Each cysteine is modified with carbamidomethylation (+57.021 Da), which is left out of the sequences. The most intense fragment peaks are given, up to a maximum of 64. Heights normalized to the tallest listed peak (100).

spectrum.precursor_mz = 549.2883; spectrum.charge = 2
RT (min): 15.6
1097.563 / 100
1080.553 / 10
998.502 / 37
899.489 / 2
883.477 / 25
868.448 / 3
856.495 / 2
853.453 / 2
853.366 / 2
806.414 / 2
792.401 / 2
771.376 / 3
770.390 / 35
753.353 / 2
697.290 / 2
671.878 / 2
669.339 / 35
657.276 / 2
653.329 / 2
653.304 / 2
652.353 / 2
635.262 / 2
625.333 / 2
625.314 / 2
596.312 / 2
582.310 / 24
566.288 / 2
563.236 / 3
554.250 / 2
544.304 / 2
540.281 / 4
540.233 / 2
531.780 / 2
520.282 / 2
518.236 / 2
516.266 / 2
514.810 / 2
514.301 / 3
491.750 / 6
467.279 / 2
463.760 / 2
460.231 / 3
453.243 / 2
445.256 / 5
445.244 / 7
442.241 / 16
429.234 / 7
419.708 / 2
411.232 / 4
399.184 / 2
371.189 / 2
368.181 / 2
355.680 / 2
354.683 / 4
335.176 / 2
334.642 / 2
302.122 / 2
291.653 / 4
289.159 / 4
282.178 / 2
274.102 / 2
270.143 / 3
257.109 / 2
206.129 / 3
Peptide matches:
1) VDLTSHGVNR (firm, 99%)
Modified residues: none
Bond coverage: 8 of 9
Protein match: Dihydroorotase (CCNA_00392, A0A0H3C5S1)
Protein positions: 350-359
Stretches of unproven order: N9-R10
Marked peaks:
parent+ 1097.563
y9+ 998.502
y6+ 669.339
y7+ 770.390
y8+ 883.477
y5+ 582.310
y8++ 442.241
b4+ 429.234
y4+ 445.256
parent-H2O++ 540.281
y5++ 291.653
y2+ 289.159
b7++ 355.680
y6++ 335.176
b6+ 653.329
b5+ 516.266
y7-NH3+ 753.353
a6+ 625.333

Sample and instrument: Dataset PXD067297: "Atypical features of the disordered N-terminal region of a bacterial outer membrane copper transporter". Derived from Caulobacter vibrioides NA1000. The protease here was trypsin. Acquisition was done on timsTOF Pro.